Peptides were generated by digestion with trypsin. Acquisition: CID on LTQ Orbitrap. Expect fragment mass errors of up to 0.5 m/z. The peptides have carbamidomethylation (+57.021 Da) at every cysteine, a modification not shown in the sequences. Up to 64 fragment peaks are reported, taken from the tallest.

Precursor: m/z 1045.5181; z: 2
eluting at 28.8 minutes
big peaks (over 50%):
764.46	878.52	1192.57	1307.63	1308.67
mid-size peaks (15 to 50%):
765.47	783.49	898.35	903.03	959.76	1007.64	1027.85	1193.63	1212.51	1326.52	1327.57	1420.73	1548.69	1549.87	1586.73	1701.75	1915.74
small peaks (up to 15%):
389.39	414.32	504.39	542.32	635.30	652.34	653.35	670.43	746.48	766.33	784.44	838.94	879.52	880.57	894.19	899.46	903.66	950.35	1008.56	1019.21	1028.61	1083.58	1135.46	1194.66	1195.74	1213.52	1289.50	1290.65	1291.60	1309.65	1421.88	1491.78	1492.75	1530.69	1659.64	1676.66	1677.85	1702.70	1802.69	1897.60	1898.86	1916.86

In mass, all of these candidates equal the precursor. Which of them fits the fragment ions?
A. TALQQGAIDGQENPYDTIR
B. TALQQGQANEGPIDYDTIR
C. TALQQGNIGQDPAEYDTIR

A, namely TALQQGAIDGQENPYDTIR. Ion types: b and y; matched: 28 for A, 17 for B and 15 for C.

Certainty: almost certain
Ions assigned: y3 = 389.39 | y4 = 504.39 | y6 = 764.46 | y7 = 878.52 | y8 = 1007.64 | y9 = 1135.46 | y10 = 1192.57 | y11 = 1307.63 | y12 = 1420.73 | y13 = 1491.78 | y14 = 1548.69 | y15 = 1676.66 | y15++ = 838.94 | y16++ = 903.03 | y17++ = 959.76 | b4 = 414.32 | b5 = 542.32 | b7 = 670.43 | b8 = 783.49 | b9 = 898.35 | b11 = 1083.58 | b12 = 1212.51 | b13 = 1326.52 | b15 = 1586.73 | b16 = 1701.75 | b17 = 1802.69 | b18 = 1915.74 | y11-H2O = 1289.50 | y14-H2O = 1530.69 | y15-NH3 = 1659.64 | y16-H2O++ = 894.19 | b7-H2O = 652.34 | b18-NH3 = 1898.86 | y6 isotope = 765.47 | b8 isotope = 784.44 | y7 isotope = 879.52 | b9 isotope = 899.46 | y8 isotope = 1008.56 | y10 isotope = 1193.63 | b12 isotope = 1213.52 | y11 isotope = 1308.67 | b13 isotope = 1327.57 | y12 isotope = 1421.88 | y13 isotope = 1492.75 | y14 isotope = 1549.87 | y15 isotope = 1677.85 | b16 isotope = 1702.70 | b18 isotope = 1916.86